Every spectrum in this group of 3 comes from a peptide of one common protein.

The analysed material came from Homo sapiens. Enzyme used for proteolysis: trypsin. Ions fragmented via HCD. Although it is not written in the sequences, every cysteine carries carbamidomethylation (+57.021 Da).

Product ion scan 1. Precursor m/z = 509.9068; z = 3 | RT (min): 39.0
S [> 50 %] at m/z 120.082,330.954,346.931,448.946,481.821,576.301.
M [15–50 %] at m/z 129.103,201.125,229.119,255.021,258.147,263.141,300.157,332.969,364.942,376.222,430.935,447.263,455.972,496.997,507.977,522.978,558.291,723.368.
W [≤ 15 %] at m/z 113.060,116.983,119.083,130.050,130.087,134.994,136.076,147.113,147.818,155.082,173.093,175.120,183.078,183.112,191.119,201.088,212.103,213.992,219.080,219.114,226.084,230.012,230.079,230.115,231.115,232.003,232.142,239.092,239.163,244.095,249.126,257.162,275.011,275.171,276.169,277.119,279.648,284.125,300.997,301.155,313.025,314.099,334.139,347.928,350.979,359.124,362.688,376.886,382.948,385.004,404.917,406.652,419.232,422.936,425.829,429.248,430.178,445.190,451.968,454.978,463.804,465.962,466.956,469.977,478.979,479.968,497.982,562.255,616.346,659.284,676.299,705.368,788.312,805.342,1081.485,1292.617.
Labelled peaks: y1 +K at 147.11; y2 +Q at 275.17; y3 +T at 376.22; y4 +A at 447.26; y5 +E at 576.30; y6 +F at 723.37; y9 +DNE at 1081.49; b2 +VE at 229.12; b3 +A at 300.16; b5 +FD at 562.26; b6 +N at 676.30; b7 +E at 805.34; y1-H2O at 129.10; y1-NH3 at 130.09; y2-H2O at 257.16; y2-NH3 at 258.15; y4-H2O at 429.25; y5-H2O at 558.29; y5-H2O++ at 279.65; y6-H2O at 705.37; b7-NH3 at 788.31; a2 at 201.13; AFD internal at 334.14; DNE internal at 359.12; imm. F at 120.08
Peptide call: VEAFDNEFEATQK, probability 0.99

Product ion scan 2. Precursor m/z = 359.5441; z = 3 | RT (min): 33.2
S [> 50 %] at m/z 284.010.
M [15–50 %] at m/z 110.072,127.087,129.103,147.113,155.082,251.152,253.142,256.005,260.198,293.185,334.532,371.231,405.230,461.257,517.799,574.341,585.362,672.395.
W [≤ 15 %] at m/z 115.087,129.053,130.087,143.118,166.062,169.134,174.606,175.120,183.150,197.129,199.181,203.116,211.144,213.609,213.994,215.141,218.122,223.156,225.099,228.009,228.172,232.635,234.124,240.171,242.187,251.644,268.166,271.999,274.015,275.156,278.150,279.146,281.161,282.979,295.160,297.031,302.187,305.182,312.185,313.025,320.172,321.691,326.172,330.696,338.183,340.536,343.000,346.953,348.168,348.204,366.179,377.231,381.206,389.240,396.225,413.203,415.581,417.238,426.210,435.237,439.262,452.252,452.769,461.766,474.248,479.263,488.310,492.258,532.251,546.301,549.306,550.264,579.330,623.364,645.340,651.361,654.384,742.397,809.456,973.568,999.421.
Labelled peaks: y1 +K at 147.11; y2 +L at 260.20; y3 +E at 389.24; y4 +V at 488.31; y5 +P at 585.36; y5++ at 293.19; y6 +S at 672.40; y7 +H at 809.46; y9+++ +PI at 340.54; b2 +GP at 155.08; b3 +I at 268.17; b4 +H at 405.23; b4++ at 203.12; b5 +S at 492.26; b6++ +P at 295.16; y1-H2O at 129.10; y1-NH3 at 130.09; y2-H2O at 242.19; y3-H2O at 371.23; y6-H2O at 654.38; y7-H2O++ at 396.23; y8-H2O++ at 452.77; b5-H2O at 474.25; a2 at 127.09; a3 at 240.17; a4 at 377.23; IHS-H2O internal at 320.17; PVE internal at 326.17; IHS internal at 338.18; PIH internal at 348.20; SPVE internal at 413.20; PIHS internal at 435.24; imm. H at 110.07
Peptide call: GPIHSPVELK, probability 0.99

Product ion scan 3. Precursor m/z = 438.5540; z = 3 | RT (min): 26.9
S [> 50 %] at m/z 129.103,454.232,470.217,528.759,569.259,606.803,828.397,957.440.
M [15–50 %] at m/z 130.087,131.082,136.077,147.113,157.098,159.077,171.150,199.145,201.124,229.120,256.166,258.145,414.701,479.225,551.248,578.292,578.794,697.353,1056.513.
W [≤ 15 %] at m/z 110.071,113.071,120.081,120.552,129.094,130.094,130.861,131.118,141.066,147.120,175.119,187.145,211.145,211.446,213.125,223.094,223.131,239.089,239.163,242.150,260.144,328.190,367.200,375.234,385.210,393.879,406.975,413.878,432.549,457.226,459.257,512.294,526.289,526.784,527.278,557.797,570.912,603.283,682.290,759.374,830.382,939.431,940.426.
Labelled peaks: y1 +K at 147.11; y3 +GY at 367.20; y4 +S at 454.23; y5 +D at 569.26; y6 +K at 697.35; y7 +M at 828.40; y7++ at 414.70; y8 +E at 957.44; y8++ at 479.23; y9 +V at 1056.51; y9++ at 528.76; y10++ +V at 578.29; y11++ +G at 606.80; b2 +TG at 159.08; b3 +V at 258.15; y1-H2O at 129.10; y1-NH3 at 130.09; y5-H2O at 551.25; y8-H2O at 939.43; y8-H2O++ at 470.22; b2-H2O at 141.07; a2 at 131.08; p-H2O+++ at 432.55; GV internal at 157.10; VV-CO internal at 171.15; VV internal at 199.15; VE-CO internal at 201.12; VE internal at 229.12; GVV internal at 256.17; MK internal at 260.14; VVE internal at 328.19; GVVE internal at 385.21; imm. Y at 136.08; y10++ 13C at 578.79
Peptide call: TGVVEMKDSGYK, probability 0.99

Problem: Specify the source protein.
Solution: Nuclear factor interleukin-3-regulated protein (NFIL3, Q16649).

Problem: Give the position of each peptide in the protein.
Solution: GPIHSPVELK (297-306), VEAFDNEFEATQK (338-350), TGVVEMKDSGYK (413-424).

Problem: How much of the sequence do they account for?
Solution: They cover 35 of 462 residues (8%).